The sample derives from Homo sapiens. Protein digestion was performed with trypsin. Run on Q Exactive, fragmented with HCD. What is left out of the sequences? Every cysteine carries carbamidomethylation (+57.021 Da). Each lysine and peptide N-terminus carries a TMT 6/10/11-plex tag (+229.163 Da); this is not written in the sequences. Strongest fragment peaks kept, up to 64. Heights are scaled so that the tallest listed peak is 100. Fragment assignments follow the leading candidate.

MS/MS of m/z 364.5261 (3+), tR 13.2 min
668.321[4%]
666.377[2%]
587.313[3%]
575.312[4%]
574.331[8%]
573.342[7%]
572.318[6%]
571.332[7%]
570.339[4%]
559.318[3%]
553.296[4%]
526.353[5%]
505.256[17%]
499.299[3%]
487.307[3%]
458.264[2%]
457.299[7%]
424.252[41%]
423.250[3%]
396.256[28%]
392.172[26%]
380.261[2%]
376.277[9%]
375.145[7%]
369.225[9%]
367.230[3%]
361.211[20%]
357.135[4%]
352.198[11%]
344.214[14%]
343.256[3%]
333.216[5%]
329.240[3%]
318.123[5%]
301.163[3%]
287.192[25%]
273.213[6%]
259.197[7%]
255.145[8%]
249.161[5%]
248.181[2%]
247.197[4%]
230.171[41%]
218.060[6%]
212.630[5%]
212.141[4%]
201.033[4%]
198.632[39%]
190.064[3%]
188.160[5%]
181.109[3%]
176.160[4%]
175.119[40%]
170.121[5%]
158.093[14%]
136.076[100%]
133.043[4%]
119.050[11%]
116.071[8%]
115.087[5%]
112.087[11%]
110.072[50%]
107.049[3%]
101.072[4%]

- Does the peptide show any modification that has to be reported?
  No, none to report.

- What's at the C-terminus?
  Arginine, i.e. R.

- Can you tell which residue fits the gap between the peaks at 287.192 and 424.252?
  The residue mass of histidine (H) is 137.059, which matches the gap of 137.060.

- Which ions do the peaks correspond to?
  175.119: y1; 392.172: y3; 505.256: y4; 668.321: y5; 287.192: b1; 424.252: b2; 212.630: b2++; 587.313: b3; 158.093: y1-NH3; 318.123: y2-NH3; 375.145: y3-NH3; 259.197: a1; 396.256: a2; 559.318: a3; 190.064: internal GC-CO; 218.060: internal GC; 110.072: imm. H; 112.087: imm. R-NH3; 133.043: imm. C(cam); 136.076: imm. Y; 230.171: cleaved tag

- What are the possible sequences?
  GHYIGCR
Probability: 95%